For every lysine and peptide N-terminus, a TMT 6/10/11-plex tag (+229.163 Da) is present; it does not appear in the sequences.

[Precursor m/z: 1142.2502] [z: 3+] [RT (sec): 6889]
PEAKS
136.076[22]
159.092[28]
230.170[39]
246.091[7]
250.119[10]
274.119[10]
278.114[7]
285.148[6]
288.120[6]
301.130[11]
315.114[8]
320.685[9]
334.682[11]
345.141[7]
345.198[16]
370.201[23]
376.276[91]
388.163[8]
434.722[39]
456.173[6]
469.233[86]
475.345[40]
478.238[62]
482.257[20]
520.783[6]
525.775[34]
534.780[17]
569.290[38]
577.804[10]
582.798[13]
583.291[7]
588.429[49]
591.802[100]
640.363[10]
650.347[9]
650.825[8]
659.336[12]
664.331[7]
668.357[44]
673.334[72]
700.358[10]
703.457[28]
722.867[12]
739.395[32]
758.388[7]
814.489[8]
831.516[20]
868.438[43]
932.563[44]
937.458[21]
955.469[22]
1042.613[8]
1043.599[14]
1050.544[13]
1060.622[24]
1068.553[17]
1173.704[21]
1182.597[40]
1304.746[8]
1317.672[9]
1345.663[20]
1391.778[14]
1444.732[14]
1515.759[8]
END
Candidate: DHSVAESLNYVASWNMSMLQTQDLVK (prob. 99%)
PTMs: only the fixed ones | Molecular formula: C144[13C]8H240N36[15N]2O47S2 | Theoretical neutral mass: 3423.7209 Da | Error: +2.3 ppm | Bond coverage: 22 of 25 | From protein: Delta(3,5)-Delta(2,4)-dienoyl-CoA isomerase, mitochondrial (ECH1, Q13011) | Residues: 284-309
Ions assigned: b9²⁺ (591.802) | y1 (376.276) | b7-H2O²⁺ (469.233) | b10²⁺ (673.334) | b7²⁺ (478.238) | y3 (588.429) | b4 (668.357) | y6 (932.563) | b6 (868.438) | y2 (475.345) | b9 (1182.597) | b6²⁺ (434.722) | tag ion (230.170) | b3 (569.290) | b8-H2O²⁺ (525.775) | b5 (739.395) | y4 (703.457) | imm W (159.092) | y7 (1060.622) | b5²⁺ (370.201) | b7 (955.469) | imm Y (136.076) | y8 (1173.704) | b7-H2O (937.458) | y5 (831.516) | b10 (1345.663) | b2 (482.257) | b8²⁺ (534.780) | b8 (1068.553) | b1 (345.198) | b11 (1444.732) | y10 (1391.778) | y7-NH3 (1043.599) | b9-H2O²⁺ (582.798) | b8-H2O (1050.544) | b11²⁺ (722.867) | internal WN (301.130) | b4²⁺ (334.682) | a4 (640.363) | internal SW (274.119) | internal NY-CO (250.119) | b4-H2O (650.347) | a10 (1317.672) | y5-NH3 (814.489) | internal SWN (388.163) | y9 (1304.746) | b12 (1515.759) | y7-H2O (1042.613) | b10-H2O²⁺ (664.331) | internal TQD (345.141) | internal NY (278.114) | b9-NH3²⁺ (583.291) | internal NM (246.091) | b12²⁺ (758.388) | b3²⁺ (285.148) | internal AES (288.120)

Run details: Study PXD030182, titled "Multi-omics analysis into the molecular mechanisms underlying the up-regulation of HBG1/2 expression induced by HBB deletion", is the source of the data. The sample is from Homo sapiens. Conditions of this sample: strain: HUDEP2; material: cells; mixed conditions: wild type and HBB knockout. Enzymatic digestion was performed using trypsin. Instrument: LTQ Orbitrap, HCD.